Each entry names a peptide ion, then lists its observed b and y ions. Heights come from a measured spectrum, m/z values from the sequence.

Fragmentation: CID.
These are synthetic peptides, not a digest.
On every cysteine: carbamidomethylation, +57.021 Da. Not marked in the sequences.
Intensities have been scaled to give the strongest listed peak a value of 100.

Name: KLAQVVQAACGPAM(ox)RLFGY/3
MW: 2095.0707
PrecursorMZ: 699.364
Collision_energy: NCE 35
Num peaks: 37
239.10 8 y2
386.17 8 y3
419.76 1 b8++
441.28 1 b4
455.28 3 b9++
485.74 7 y8++
499.26 2 y4
514.26 9 y9++
535.29 5 b10++
540.35 2 b5
563.81 4 b11++
594.27 10 y10++
612.33 1 b12++
629.79 2 y11++
639.42 14 b6
647.85 2 b13++
655.36 5 y5
665.31 2 y12++
721.37 4 b14++
729.34 4 y13++
767.48 2 b7
778.87 1 y14++
799.42 8 b15++
802.39 3 y6
828.41 2 y15++
838.51 2 b8
855.96 62 b16++
873.43 1 y7
909.55 5 b9
929.49 100 b17++
958.01 30 b18++
970.48 6 y8
984.50 2 y18++
1027.50 6 y9
1069.58 4 b10
1126.60 3 b11
1187.53 3 y10

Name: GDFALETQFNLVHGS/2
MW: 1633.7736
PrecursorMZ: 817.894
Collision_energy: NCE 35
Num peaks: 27
300.13 31 y3
320.12 7 b3
391.16 16 b4
399.20 20 y4
501.75 8 y9++
504.25 33 b5
512.28 35 y5
622.82 3 y11++
626.33 53 y6
633.29 45 b6
658.34 5 y12++
731.87 14 y13++
734.34 25 b7
736.86 28 b13++
765.37 13 b14++
773.39 90 y7
789.38 7 y14++
862.39 32 b8
901.45 39 y8
1002.50 100 y9
1009.46 39 b9
1123.51 32 b10
1131.54 84 y10
1236.59 29 b11
1244.63 28 y11
1315.66 6 y12
1335.66 40 b12

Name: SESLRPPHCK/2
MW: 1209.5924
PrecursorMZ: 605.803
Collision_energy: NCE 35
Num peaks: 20
217.08 4 b2
304.11 3 b3
307.14 14 y2
417.20 2 b4
444.20 5 y3
452.74 7 b8++
454.25 3 y7++
497.77 34 y8++
532.75 19 b9++
541.26 25 y4
562.29 5 y9++
573.30 100 b5
638.31 51 y5
670.35 3 b6
767.40 1 b7
794.41 9 y6
904.46 37 b8
907.49 3 y7
994.53 11 y8
1064.49 4 b9

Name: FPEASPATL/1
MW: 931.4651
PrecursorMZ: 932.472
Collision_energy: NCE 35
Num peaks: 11
374.17 8 b3
401.24 63 y4
445.21 9 b4
488.27 27 y5
532.24 86 b5
559.31 9 y6
629.29 6 b6
688.35 16 y7
700.33 46 b7
785.40 19 y8
801.38 100 b8

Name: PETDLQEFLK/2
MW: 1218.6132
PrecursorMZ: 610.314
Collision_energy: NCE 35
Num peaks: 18
227.10 22 b2
260.20 4 y2
328.15 7 b3
407.27 12 y3
443.18 14 b4
497.27 3 y8++
536.31 13 y4
556.26 9 b5
561.79 2 y9++
664.37 17 y5
684.32 6 b6
777.45 26 y6
813.36 10 b7
892.48 22 y7
960.43 7 b8
993.53 100 y8
1073.52 11 b9
1122.57 19 y9

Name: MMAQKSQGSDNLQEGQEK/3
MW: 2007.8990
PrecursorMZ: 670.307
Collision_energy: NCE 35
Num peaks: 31
263.09 6 b2
276.16 1 y2
334.13 3 b3
359.67 2 y6++
416.21 1 y7++
461.24 9 y4
462.18 4 b4
473.24 1 y8++
475.22 2 b9++
532.73 4 b10++
574.26 3 y10++
589.75 4 b11++
590.28 17 y5
602.78 5 y11++
646.29 21 b12++
710.32 9 y13++
718.34 23 y6
774.84 14 b14++
803.35 2 b15++
805.37 3 b7
831.42 5 y7
838.40 8 y15++
862.39 1 b8
867.38 3 b16++
873.92 100 y16++
931.90 6 b17++
939.44 27 y17++
945.46 5 y8
1060.49 2 y9
1064.45 2 b10
1291.58 1 b12

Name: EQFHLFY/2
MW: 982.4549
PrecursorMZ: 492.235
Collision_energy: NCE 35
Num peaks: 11
182.08 100 y1
258.11 2 b2
329.15 16 y2
401.70 16 b6++
427.71 2 y6++
442.23 3 y3
542.24 3 b4
579.29 5 y4
655.32 5 b5
726.36 9 y5
802.39 33 b6

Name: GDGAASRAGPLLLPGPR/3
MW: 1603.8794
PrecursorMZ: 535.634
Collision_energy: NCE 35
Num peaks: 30
173.06 1 b2
213.63 7 y4++
230.08 2 b3
270.17 3 y5++
272.17 1 y2
301.11 6 b4
329.19 4 y3
372.15 6 b5
420.70 2 b10++
426.25 97 y4
431.78 16 y8++
459.18 2 b6
460.29 5 y9++
477.24 14 b11++
495.81 4 y10++
539.33 2 y5
573.86 6 y11++
590.33 62 b13++
615.28 4 b7
617.37 40 y12++
638.85 2 b14++
652.89 100 y13++
686.32 2 b8
688.41 6 y14++
716.92 17 y15++
743.34 5 b9
765.50 2 y7
862.55 2 y8
1066.56 1 b12
1179.65 2 b13

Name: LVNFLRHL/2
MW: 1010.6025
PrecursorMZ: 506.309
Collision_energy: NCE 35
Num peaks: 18
213.16 18 b2
269.16 10 y2
269.68 2 y4++
327.20 14 b3
343.21 6 y5++
372.23 1 b6++
400.23 100 y6++
425.26 28 y3
440.76 76 b7++
449.77 79 y7++
474.27 37 b4
538.35 36 y4
587.36 2 b5
685.41 28 y5
743.46 21 b6
799.46 85 y6
880.52 11 b7
898.53 4 y7

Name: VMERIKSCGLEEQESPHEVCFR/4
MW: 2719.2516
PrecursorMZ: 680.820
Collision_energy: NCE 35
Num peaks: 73
231.12 1 b2
241.61 3 y3++
283.13 1 y6+++
315.18 4 b5++
322.19 7 y2
344.50 3 y8+++
354.51 3 b9+++
355.67 8 y5++
360.16 4 b3
379.22 9 b6++
387.51 5 y9+++
392.21 1 b10+++
422.74 16 b7++
424.20 100 y6++
430.20 5 y10+++
435.22 4 b11+++
472.72 54 y7++
473.21 18 y11+++
478.24 8 b12+++
482.22 28 y3
502.75 8 b8++
516.26 46 b4
520.92 9 b13+++
531.27 8 b9++
553.92 7 y13+++
563.94 7 b14+++
572.93 4 y14+++
581.29 70 y4
587.81 27 b10++
592.95 12 b15+++
625.30 9 b16+++
626.27 24 y15+++
629.34 30 b5
644.79 27 y10++
652.33 30 b11++
655.28 18 y16+++
670.98 28 b17+++
709.31 27 y11++
710.33 77 y5
714.00 36 b18+++
716.85 32 b12++
735.67 12 y18+++
747.02 15 b19+++
757.44 42 b6
773.83 62 y12++
780.88 19 b13++
787.71 12 y19+++
800.36 16 b20+++
830.38 76 y13++
844.47 9 b7
845.40 54 b14++
847.39 42 y6
849.39 22 b21+++
858.89 32 y14++
874.40 61 y21+++
888.92 20 b15++
937.44 12 b16++
938.90 19 y15++
944.44 57 y7
982.42 16 y16++
1004.50 4 b8
1005.97 7 b17++
1031.47 19 y8
1046.46 7 y17++
1061.52 7 b9
1070.49 4 b18++
1120.03 3 b19++
1160.52 7 y9
1174.61 4 b10
1288.57 4 y10
1303.65 3 b11
1432.69 1 b12
1546.66 1 y12

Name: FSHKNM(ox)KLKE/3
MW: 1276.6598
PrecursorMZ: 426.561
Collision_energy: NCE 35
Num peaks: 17
148.06 8 y1
235.11 10 b2
276.16 3 y2
307.66 1 b5++
332.69 3 y5++
372.17 15 b3
381.17 12 b6++
389.24 12 y3
389.71 10 y6++
445.22 6 b7++
453.76 24 y7++
500.26 8 b4
501.76 40 b8++
517.33 8 y4
522.29 100 y8++
565.80 97 y9++
778.41 1 y6